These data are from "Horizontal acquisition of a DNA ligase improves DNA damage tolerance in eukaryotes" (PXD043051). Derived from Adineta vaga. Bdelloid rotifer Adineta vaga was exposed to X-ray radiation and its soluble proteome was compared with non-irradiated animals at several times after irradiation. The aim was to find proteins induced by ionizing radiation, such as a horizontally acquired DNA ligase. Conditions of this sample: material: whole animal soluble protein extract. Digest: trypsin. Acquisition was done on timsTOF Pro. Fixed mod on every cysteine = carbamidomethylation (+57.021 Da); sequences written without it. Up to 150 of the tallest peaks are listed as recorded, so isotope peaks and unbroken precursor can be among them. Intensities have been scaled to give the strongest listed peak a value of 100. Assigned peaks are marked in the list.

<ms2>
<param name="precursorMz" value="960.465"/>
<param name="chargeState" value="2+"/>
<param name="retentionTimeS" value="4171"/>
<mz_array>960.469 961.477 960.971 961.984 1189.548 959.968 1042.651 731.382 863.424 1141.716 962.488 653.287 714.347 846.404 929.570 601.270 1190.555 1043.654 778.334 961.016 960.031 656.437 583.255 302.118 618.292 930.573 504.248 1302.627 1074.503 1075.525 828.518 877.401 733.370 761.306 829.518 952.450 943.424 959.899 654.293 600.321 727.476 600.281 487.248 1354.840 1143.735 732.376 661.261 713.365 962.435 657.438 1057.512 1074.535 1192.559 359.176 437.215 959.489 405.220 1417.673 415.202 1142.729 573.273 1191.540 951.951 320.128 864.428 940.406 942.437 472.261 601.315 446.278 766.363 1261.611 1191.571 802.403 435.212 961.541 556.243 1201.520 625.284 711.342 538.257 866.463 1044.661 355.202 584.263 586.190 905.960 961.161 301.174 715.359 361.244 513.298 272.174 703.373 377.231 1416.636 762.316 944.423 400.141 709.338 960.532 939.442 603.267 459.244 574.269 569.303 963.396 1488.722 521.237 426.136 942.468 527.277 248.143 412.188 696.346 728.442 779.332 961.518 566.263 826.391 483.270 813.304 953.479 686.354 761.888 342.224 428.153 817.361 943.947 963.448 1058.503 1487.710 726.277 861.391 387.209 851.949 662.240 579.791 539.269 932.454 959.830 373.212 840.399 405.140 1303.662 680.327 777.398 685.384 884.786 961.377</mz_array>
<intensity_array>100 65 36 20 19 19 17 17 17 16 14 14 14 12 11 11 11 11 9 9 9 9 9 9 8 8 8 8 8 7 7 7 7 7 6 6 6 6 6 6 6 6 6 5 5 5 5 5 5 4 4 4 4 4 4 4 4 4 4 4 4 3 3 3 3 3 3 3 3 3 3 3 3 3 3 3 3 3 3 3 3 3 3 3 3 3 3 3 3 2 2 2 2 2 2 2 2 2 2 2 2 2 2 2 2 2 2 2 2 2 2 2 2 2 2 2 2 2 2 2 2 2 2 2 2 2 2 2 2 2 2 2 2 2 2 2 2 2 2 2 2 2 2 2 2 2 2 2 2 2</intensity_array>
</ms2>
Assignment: no confident match
Neutral mass: 1918.915 Da